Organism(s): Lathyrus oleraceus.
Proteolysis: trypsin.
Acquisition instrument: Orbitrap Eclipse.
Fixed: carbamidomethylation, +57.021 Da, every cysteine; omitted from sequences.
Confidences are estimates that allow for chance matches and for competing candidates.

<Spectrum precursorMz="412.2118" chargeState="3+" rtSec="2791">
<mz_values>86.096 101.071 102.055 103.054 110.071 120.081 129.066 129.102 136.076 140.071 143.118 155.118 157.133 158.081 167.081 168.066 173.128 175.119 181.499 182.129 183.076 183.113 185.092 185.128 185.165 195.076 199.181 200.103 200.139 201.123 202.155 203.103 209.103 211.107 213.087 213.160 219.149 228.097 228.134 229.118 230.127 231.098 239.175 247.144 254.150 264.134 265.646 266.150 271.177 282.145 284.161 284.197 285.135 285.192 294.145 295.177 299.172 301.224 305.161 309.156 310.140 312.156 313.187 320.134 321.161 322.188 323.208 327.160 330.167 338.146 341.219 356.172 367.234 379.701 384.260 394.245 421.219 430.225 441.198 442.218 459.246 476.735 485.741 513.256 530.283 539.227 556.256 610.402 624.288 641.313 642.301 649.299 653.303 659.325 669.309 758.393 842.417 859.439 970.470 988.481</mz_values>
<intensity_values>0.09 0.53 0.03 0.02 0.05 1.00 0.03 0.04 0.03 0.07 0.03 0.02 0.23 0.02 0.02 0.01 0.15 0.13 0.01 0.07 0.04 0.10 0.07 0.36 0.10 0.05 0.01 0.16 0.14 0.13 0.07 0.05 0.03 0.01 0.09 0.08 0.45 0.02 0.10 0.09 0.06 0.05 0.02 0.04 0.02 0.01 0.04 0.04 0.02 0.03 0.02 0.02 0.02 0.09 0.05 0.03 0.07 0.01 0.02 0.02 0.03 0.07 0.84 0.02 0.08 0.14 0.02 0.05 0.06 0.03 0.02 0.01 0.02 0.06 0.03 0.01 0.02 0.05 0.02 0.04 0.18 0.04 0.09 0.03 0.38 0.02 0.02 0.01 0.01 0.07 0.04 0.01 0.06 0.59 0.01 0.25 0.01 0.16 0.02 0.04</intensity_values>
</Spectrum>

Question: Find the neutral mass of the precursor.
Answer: The expression (m/z − 1.00728) × 3 evaluates to 1233.614 Da.

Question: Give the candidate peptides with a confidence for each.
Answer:
#1 FVETVEAHFR (0.99)

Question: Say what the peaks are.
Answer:
102.055 E immonium
110.071 H immonium
120.081 F immonium
173.128 int(TV-28)
175.119 y1
183.113 int(TV-18)
201.123 int(TV)
203.103 int(ET-28)
209.103 int(AH)
211.107 int(VE-18)
213.087 int(ET-18)
219.149 a2
229.118 int(VE)
230.127 y3^2+
231.098 int(ET)
247.144 b2
265.646 y4^2+
285.135 int(HF)
305.161 y2-17
320.134 int(EAH-18)
321.161 y5-18^2+
322.188 y2
330.167 y5^2+
338.146 int(EAH)
356.172 int(AHF)
379.701 y6^2+
421.219 y7-18^2+
430.225 y7^2+
442.218 y3-17
459.246 y3
485.741 y8-18^2+
513.256 y4-17
530.283 y4
641.313 y5-18
642.301 y5-17
659.325 y5
758.393 y6
842.417 y7-17
859.439 y7
970.470 y8-18
988.481 y8

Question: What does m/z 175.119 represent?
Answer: Peak at m/z 175.119, assigned y1: the last residue (R), charge 1+.

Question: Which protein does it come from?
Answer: Large ribosomal subunit protein uL1c (RPL1, P49208, Pisum sativum), residues 90 to 99 (other genes whose proteins hold it: 1).